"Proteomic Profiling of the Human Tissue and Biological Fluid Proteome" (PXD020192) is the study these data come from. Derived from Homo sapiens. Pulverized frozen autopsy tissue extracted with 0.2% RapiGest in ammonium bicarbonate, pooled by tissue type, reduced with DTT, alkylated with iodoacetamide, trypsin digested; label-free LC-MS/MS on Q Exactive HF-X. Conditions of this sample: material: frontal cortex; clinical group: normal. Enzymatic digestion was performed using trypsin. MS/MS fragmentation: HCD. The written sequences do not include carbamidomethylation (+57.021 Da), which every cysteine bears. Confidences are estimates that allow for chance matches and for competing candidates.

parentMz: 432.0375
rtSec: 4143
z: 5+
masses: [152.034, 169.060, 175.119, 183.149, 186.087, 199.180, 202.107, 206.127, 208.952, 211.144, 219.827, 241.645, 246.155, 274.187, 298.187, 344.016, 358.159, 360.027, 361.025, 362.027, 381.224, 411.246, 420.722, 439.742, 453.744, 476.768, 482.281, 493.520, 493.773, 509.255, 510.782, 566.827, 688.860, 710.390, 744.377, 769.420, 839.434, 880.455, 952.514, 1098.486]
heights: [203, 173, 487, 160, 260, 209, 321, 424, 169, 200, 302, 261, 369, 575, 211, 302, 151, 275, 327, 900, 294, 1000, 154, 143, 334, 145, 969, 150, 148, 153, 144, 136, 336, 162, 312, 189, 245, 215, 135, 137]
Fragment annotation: y1 +R at 175.119 | y2 +V at 274.187 | y3 +H at 411.246 | y3²⁺ at 206.127 | y4 +A at 482.281 | y4²⁺ at 241.645 | y5²⁺ +I at 298.187 | y6 +D at 710.390 | y7 +E at 839.434 | y8 +L at 952.514 | y8²⁺ at 476.768 | b2 +GQ at 186.087 | b2-NH3 at 169.060 | int LED at 358.159
Likeliest peptide: GQLRLEQEHLLEDIAHVR
P(correct): 0.99
Molecular formula: C93H154N30O29; Calculated mass: 2155.1498 Da; Error: +0.6 ppm; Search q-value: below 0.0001; From protein: Neurofilament heavy polypeptide (NEFH, P12036); Species: Homo sapiens; Measured neutral mass: 2155.151 Da; Order not fixed by the main ion series: G1-Q2, L3-L10